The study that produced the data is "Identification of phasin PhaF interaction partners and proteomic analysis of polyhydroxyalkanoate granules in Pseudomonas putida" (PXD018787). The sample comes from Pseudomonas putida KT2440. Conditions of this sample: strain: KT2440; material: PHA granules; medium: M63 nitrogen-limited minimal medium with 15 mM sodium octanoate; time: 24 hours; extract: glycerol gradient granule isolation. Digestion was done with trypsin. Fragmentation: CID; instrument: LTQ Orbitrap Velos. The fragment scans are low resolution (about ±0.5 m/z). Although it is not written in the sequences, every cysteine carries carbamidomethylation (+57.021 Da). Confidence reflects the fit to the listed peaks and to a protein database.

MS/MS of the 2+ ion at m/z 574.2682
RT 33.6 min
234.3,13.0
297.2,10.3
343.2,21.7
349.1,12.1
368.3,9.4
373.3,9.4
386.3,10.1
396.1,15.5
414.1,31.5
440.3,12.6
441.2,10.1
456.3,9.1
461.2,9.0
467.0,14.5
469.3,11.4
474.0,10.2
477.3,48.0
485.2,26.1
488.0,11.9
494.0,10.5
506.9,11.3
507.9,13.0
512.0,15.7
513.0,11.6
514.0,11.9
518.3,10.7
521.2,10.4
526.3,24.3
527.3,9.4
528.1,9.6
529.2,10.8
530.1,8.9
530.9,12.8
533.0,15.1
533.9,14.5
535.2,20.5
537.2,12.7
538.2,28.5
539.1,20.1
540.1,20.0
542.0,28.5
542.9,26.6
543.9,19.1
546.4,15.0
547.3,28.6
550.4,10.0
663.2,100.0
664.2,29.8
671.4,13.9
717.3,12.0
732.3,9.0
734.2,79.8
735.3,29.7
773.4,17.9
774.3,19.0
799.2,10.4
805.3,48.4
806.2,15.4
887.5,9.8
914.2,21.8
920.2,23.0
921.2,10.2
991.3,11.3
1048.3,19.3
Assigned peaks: 349.1 y3, 477.3 y4, 663.2 y5, 734.2 y6, 805.3 y7, 920.2 y8, 991.3 y9, 1048.3 y10, 343.2 b4, 414.1 b5, 485.2 b6, 799.2 b8, 914.2 b9, 396.1 b5-H2O, 664.2 y5 13C, 735.3 y6 13C, 806.2 y7 13C, 921.2 y8 13C
First choice: VGADAAWQDSK (99%)
Mods: none
Molecular formula: C49H74N14O18
Organism: Pseudomonas putida